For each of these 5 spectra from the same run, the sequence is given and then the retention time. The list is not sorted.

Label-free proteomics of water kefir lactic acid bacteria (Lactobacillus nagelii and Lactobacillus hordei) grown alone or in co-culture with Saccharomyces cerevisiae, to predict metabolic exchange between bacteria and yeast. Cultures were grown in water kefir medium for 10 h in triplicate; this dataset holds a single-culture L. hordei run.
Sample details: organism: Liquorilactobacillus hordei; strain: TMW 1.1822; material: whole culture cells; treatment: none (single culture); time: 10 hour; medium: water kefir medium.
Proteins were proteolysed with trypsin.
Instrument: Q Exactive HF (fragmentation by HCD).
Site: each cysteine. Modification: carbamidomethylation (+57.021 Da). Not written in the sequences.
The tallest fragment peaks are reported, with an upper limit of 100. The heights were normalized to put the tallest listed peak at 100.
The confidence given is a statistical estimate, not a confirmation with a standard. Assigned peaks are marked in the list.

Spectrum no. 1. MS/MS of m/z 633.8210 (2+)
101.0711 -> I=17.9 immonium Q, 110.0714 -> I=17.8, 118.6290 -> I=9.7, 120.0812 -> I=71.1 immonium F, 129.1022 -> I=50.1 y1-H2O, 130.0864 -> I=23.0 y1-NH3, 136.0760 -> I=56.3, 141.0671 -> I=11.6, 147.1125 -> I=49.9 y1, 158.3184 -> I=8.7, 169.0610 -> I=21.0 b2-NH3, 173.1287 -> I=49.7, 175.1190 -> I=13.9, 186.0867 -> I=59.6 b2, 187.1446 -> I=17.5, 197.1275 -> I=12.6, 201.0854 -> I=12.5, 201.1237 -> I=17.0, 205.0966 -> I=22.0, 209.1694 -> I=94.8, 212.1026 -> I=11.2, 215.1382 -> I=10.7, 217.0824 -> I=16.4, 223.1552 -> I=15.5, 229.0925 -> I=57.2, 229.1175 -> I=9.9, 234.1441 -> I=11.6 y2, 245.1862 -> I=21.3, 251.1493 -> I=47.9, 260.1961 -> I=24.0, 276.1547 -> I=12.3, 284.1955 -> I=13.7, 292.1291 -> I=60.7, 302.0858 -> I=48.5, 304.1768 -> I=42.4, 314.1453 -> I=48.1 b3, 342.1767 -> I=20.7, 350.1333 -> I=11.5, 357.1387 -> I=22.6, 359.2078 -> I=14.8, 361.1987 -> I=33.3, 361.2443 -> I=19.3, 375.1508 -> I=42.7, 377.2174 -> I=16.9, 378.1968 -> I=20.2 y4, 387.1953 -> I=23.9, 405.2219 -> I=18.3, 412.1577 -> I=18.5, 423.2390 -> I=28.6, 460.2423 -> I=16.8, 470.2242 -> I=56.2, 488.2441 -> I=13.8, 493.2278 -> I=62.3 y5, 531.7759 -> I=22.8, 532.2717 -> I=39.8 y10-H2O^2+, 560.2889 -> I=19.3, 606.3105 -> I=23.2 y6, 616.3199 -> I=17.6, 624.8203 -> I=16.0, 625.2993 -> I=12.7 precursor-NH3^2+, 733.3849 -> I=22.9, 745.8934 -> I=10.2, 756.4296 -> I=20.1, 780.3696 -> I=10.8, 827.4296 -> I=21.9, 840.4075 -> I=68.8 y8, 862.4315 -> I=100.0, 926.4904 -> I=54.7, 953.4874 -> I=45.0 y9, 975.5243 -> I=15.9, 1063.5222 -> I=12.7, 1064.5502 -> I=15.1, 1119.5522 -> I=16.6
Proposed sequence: GQQLSFLN[Deamidated]GSSK 99%
RT (min): 65.7

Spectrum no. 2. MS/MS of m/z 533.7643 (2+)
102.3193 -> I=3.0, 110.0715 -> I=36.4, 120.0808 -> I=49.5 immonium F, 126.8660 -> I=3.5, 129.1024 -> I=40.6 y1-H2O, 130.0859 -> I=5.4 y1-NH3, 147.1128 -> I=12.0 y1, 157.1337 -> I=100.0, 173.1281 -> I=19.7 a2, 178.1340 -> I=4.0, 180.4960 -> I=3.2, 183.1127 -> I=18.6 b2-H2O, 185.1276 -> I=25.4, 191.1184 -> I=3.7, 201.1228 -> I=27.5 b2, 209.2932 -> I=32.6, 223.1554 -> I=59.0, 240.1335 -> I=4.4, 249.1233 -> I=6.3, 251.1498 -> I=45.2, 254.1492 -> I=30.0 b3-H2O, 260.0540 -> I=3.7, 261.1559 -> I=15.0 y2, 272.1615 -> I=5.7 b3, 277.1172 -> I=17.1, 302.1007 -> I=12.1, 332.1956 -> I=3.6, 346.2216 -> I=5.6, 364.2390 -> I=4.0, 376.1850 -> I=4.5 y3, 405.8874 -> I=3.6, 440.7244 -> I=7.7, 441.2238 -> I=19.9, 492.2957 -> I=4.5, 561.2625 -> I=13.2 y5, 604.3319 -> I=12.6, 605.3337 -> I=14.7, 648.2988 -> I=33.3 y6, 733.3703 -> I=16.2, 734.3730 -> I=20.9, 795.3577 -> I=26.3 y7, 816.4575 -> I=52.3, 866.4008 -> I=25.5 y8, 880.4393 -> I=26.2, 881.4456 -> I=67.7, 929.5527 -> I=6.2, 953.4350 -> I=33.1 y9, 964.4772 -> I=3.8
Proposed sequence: ISAFSGQN[Deamidated]NK 95%
RT (min): 34.9

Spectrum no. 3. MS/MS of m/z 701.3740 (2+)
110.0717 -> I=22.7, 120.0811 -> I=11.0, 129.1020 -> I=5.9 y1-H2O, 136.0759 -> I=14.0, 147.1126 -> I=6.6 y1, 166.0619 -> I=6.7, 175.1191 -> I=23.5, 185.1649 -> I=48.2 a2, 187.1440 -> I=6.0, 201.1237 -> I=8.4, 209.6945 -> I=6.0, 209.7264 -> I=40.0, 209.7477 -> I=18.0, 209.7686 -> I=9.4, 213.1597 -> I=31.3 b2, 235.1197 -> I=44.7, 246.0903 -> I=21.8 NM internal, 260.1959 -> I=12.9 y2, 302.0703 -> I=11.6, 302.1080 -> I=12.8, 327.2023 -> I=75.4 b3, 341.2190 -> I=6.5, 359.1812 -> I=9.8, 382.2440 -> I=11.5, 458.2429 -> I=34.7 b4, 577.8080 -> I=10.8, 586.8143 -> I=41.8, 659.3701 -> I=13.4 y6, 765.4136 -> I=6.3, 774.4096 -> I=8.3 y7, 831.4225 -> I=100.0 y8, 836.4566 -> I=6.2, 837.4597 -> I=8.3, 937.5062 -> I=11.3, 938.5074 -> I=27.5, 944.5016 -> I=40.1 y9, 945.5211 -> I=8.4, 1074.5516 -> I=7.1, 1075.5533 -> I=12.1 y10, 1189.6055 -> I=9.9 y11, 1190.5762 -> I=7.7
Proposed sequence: IVNMIGN[Deamidated]GNIDLK 98%
RT (min): 79.6

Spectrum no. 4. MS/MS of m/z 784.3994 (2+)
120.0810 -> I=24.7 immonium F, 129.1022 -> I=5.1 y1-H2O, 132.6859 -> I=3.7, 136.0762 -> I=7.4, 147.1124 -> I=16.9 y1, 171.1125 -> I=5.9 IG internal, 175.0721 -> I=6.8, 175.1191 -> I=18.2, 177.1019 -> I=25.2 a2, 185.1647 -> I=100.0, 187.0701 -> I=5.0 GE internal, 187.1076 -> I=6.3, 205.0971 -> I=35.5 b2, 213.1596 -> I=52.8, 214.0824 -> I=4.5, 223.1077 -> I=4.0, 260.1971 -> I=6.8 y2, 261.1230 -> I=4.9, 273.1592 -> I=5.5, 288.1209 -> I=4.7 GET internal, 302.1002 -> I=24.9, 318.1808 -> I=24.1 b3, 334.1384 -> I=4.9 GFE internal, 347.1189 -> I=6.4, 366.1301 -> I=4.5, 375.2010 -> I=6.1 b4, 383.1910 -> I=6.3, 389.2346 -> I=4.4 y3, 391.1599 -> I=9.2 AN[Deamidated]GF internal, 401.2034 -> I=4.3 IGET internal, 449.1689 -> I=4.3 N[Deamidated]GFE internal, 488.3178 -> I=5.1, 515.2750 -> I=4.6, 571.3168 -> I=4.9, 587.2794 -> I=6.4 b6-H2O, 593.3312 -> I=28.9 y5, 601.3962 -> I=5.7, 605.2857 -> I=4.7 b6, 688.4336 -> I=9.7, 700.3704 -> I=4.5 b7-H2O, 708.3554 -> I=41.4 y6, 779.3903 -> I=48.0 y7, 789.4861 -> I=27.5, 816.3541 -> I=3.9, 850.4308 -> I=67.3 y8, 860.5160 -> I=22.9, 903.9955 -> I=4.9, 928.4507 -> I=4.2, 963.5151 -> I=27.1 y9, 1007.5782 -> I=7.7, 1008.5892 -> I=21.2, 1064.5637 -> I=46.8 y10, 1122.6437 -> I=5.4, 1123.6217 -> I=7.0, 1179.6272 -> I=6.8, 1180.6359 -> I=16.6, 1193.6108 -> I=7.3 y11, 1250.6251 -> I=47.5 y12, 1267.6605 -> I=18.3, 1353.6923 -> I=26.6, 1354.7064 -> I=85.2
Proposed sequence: GFIGETLAAN[Deamidated]GFEIK 99%
RT (min): 97.8

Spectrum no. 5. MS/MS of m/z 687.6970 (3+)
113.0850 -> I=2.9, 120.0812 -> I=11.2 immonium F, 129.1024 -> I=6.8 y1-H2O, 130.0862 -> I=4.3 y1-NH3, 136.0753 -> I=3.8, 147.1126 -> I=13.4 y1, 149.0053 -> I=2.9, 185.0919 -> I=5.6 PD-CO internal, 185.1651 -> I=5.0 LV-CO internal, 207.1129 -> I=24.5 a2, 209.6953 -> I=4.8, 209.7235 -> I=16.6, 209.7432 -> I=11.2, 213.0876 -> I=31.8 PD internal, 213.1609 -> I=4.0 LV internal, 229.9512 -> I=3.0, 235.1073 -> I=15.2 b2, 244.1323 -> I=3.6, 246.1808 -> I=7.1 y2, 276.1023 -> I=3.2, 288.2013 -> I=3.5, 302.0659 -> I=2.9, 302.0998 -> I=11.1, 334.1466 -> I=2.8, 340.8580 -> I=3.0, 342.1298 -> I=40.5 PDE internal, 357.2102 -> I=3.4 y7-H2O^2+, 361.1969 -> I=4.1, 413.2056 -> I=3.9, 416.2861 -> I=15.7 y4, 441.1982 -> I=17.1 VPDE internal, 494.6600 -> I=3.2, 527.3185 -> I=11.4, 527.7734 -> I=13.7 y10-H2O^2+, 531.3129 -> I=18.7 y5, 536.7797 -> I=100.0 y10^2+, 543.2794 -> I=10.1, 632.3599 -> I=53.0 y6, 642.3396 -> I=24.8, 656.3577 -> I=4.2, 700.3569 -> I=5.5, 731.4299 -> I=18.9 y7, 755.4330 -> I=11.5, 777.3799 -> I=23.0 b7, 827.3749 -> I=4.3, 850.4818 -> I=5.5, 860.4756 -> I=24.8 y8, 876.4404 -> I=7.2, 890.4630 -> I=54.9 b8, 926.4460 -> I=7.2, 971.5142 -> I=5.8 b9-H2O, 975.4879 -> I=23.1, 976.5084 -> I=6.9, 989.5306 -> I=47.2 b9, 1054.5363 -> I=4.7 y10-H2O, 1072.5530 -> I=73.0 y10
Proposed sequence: SFIDKGELVPDEVTN[Deamidated]GIVK 99%
RT (min): 83.5